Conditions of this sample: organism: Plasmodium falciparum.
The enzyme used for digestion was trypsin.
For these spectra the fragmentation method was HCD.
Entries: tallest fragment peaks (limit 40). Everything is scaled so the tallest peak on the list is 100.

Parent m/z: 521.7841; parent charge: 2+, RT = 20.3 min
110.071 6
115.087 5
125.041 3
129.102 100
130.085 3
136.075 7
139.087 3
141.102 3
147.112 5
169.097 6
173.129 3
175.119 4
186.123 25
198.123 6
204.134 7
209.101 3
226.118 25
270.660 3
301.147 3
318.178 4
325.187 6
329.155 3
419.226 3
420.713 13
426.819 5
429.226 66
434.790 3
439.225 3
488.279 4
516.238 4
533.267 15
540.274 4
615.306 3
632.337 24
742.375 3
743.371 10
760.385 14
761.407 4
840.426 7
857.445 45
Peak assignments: 129.102: y1-H2O, 130.085: y1-NH3, 147.112: y1, 169.097: b2-NH3, 186.123: b2, 198.123: int PQ-CO, 204.134: y2, 226.118: int PQ, 301.147: y3-NH3, 318.178: y3, 325.187: int PQV, 419.226: y4, 420.713: y8-NH3^2+, 429.226: y8^2+, 516.238: y5-NH3, 533.267: y5, 540.274: int PQVNT, 615.306: y6-NH3, 632.337: y6, 742.375: y7-H2O, 743.371: y7-NH3, 760.385: y7, 840.426: y8-NH3, 857.445: y8
Peptide: GKPQVNTNGK [almost certain]
Molecular formula: C43H75N15O15
Theoretical neutral mass: 1041.5567 Da
Precursor error: -2.9 ppm
Matched intensity: 86%
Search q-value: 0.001
Peptide ends: one end was not made by the enzyme